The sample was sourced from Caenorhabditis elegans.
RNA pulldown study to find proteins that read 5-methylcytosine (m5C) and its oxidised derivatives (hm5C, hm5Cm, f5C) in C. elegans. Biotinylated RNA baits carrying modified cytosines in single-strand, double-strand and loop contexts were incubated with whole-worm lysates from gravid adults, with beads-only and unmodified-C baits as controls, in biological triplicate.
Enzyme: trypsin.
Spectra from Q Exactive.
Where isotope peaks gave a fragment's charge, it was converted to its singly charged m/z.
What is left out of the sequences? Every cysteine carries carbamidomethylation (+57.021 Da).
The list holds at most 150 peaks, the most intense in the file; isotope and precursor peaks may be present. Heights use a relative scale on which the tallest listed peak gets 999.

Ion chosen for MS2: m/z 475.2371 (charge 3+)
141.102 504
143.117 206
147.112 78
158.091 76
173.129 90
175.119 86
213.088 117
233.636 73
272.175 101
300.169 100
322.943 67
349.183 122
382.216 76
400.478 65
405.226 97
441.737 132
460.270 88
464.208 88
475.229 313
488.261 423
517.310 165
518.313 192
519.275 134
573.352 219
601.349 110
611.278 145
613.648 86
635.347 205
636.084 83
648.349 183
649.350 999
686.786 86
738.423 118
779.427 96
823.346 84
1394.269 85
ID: RPSFIPDFN[Deamidated]SSR
Certainty: near certain
Also possible: none
PTMs: deamidation on N9 | Elemental formula: C63H94N18O20 | Precursor error: +0.2 ppm | Matched intensity: 24% | Bond coverage: 6 of 11 | Measured neutral mass: 1422.689 Da | Residues the ladder does not order: R1-F4, P6-D7
Ions assigned: [(175.119, "y1"), (349.183, "y3"), (464.208, "y4"), (611.278, "y5"), (823.346, "y7"), (488.261, "b4"), (601.349, "b5"), (158.091, "y1-NH3"), (460.270, "a4"), (573.352, "a5")]